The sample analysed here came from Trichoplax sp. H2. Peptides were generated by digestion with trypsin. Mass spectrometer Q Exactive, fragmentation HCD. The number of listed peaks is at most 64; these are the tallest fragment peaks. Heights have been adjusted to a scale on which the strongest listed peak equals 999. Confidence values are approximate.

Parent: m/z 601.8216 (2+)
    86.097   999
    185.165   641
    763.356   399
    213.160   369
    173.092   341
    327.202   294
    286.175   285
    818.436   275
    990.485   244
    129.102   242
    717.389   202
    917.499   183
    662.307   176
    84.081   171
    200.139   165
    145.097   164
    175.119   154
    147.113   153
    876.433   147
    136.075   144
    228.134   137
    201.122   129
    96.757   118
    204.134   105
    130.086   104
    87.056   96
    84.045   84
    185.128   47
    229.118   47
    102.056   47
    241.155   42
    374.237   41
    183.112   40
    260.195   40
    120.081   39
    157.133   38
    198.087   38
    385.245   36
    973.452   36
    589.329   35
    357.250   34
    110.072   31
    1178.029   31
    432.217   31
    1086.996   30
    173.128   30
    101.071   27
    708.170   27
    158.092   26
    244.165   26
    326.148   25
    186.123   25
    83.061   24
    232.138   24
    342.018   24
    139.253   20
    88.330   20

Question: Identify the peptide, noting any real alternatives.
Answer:
- VLNLTTEQER | 99%

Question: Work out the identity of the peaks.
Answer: 175.119 y1 +R | 432.217 y3 +QE | 662.307 y5 +TE | 763.356 y6 +T | 876.433 y7 +L | 990.485 y8 +N | 213.160 b2 +VL | 327.202 b3 +N | 158.092 y1-NH3 | 973.452 y8-NH3 | 185.165 a2 | 200.139 internal-LN-CO | 228.134 internal-LN | 84.045 immonium E-H2O | 86.097 immonium L/I | 87.056 immonium N | 101.071 immonium Q | 102.056 immonium E